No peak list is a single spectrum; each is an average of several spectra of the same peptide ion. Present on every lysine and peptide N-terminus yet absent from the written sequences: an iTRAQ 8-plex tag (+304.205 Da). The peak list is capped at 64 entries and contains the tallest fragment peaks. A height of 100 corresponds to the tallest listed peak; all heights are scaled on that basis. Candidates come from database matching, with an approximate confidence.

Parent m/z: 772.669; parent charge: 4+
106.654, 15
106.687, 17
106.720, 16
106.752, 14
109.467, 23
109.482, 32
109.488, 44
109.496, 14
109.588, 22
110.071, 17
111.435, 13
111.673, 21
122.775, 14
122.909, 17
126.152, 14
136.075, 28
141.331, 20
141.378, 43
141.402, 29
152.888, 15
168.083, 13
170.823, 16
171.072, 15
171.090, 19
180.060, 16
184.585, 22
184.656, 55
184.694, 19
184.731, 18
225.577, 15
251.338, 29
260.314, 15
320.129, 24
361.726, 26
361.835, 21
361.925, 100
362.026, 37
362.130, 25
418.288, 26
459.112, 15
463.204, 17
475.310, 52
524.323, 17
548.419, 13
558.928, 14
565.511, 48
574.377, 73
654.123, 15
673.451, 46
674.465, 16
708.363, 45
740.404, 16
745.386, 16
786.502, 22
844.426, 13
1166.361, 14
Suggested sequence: IGVVLSGGQAPGGHNVISGLFDYLQER (toss-up, 60%)
Interpreted peaks:
106.654, 15 [?]
106.687, 17 [?]
106.720, 16 [?]
106.752, 14 [?]
109.467, 23 [?]
109.482, 32 [?]
109.488, 44 [?]
109.496, 14 [?]
109.588, 22 [?]
110.071, 17 [H immonium]
111.435, 13 [?]
111.673, 21 [?]
122.775, 14 [?]
122.909, 17 [?]
126.152, 14 [?]
136.075, 28 [Y immonium]
141.331, 20 [?]
141.378, 43 [?]
141.402, 29 [?]
152.888, 15 [?]
168.083, 13 [?]
170.823, 16 [?]
171.072, 15 [?]
171.090, 19 [?]
180.060, 16 [?]
184.585, 22 [?]
184.656, 55 [?]
184.694, 19 [?]
184.731, 18 [?]
225.577, 15 [?]
251.338, 29 [?]
260.314, 15 [?]
320.129, 24 [?]
361.726, 26 [?]
361.835, 21 [?]
361.925, 100 [?]
362.026, 37 [?]
362.130, 25 [?]
418.288, 26 [b1]
459.112, 15 [?]
463.204, 17 [PGGHN internal]
475.310, 52 [b2]
524.323, 17 [?]
548.419, 13 [?]
558.928, 14 [?]
565.511, 48 [?]
574.377, 73 [b3]
654.123, 15 [?]
673.451, 46 [b4]
674.465, 16 [b4 iso1]
708.363, 45 [y5]
740.404, 16 [?]
745.386, 16 [?]
786.502, 22 [?]
844.426, 13 [?]
1166.361, 14 [?]

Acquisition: The sample comes from Arabidopsis thaliana. MS2 fragmentation method: HCD.